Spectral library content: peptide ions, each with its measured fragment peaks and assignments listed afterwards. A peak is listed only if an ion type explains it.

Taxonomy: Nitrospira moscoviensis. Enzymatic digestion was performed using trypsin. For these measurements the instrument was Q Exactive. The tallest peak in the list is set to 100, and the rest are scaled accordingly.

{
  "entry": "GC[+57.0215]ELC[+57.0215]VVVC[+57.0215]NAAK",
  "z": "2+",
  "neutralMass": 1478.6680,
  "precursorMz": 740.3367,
  "peaks": {"102.055": [20.0, "imm(E)"],"129.102": [51.2, "y1-H2O+"],"130.086": [18.3, "y1-NH3+"],"133.042": [35.4, "imm(C(cam))"],"147.113": [29.0, "y1+"],"190.063": [19.5, "a2+"],"218.058": [100.0, "b2+"],"346.117": [29.4, "int C[+57.0215]NA"],"347.099": [88.5, "b3+"],"359.173": [32.9, "int C[+57.0215]VV"],"403.226": [37.4, "y4+"],"563.253": [50.1, "y5+"],"662.317": [48.7, "y6+"],"761.389": [57.3, "y7+"],"860.462": [30.4, "y8+"],"1020.475": [48.0, "y9+"]}
}
Confidence: near certain